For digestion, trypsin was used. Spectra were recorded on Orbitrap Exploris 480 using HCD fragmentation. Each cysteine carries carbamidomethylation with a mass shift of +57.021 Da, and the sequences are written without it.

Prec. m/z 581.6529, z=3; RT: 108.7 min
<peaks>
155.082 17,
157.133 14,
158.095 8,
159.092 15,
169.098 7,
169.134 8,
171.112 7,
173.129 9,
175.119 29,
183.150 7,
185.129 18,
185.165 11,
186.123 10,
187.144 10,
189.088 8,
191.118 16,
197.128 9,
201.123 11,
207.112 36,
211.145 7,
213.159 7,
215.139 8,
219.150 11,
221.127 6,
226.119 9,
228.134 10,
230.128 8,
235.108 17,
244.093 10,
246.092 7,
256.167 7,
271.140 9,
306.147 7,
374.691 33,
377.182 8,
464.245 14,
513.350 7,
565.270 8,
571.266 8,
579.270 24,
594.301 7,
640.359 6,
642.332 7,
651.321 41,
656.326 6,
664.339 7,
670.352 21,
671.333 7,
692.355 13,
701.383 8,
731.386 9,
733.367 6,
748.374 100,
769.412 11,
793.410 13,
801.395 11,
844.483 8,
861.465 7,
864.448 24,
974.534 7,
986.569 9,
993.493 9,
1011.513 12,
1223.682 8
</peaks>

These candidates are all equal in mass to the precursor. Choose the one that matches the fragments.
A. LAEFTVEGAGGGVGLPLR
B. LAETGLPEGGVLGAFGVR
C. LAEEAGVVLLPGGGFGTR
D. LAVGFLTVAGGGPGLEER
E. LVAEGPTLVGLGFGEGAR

It's C: LAEEAGVVLLPGGGFGTR. b and y ions matched: 2 for A, 2 for B, 11 for C, 3 for D and 2 for E.

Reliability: 0.99
Fragment assignments:
mz,ion
157.133,a2
158.095,y1-17
175.119,y1
185.129,b2
228.134,internal-AGV
256.167,internal-GVV
374.691,y8^2
571.266,b6
594.301,y6
651.321,y7
670.352,b7
748.374,y8
769.412,b8
861.465,y9
974.534,y10
Probably co-isolated: AYAADQLFATLDTTSR, charge 3, m/z 581.96; its peaks: b2 235.108, b3 306.147, b4 377.182, y4 464.245, y5 579.270, y6 692.355, y7 793.410, y8 864.448, y9 1011.513